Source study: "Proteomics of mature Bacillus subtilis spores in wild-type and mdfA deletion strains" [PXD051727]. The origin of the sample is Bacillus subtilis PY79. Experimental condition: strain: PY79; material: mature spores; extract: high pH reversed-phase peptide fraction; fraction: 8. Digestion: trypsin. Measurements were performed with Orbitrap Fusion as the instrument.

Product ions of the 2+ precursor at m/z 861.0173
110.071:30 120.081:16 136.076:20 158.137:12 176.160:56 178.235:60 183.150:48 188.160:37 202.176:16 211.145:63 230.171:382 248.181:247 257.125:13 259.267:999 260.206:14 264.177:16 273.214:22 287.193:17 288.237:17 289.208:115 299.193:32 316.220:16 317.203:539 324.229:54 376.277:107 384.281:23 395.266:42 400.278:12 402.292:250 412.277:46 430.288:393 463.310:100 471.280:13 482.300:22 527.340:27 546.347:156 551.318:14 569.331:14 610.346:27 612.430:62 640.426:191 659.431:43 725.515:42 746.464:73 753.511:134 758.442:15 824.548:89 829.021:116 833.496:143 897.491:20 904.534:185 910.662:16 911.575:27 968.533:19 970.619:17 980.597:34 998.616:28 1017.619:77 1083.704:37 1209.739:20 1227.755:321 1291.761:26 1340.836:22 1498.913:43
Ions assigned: 376.277 -> y1, 463.310 -> y2, 610.346 -> y3, 897.491 -> y6, 968.533 -> y7, 1291.761 -> y10, 317.203 -> b1, 430.288 -> b2, 527.340 -> b3, 640.426 -> b4, 753.511 -> b5, 824.548 -> b6, 911.575 -> b7, 998.616 -> b8, 546.347 -> y3-CH4SO, 659.431 -> y4-CH4SO, 746.464 -> y5-CH4SO, 833.496 -> y6-CH4SO, 904.534 -> y7-CH4SO, 1017.619 -> y8-CH4SO, 1227.755 -> y10-CH4SO, 1340.836 -> y11-CH4SO, 412.277 -> b2-H2O, 980.597 -> b8-H2O, 289.208 -> a1, 402.292 -> a2, 612.430 -> a4, 725.515 -> a5, 970.619 -> a8, 829.021 -> precursor-CH4SO++, 324.229 -> IPL internal, 395.266 -> PLIA internal, 482.300 -> PLIAS internal, 569.331 -> PLIASS internal, 230.171 -> cleaved tag
Rank 1: (tmt)-SIPLIASSIM(ox)SK(tmt)
Confidence: almost certain, 99%
Chemical formula: C71[13C]8H139N15[15N]2O22S; Mass error: -0.6 ppm; Intensity explained: 67%; Bonds covered: 11 of 11; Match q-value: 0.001; Protein match: Pyrimidine-nucleoside phosphorylase (pdp, P39142); Residues: 176-187; Protein's organism: Bacillus subtilis; Precursor neutral mass: 1720.020 Da; Peptide ends: one end was not made by the enzyme; Residues the ladder does not order: none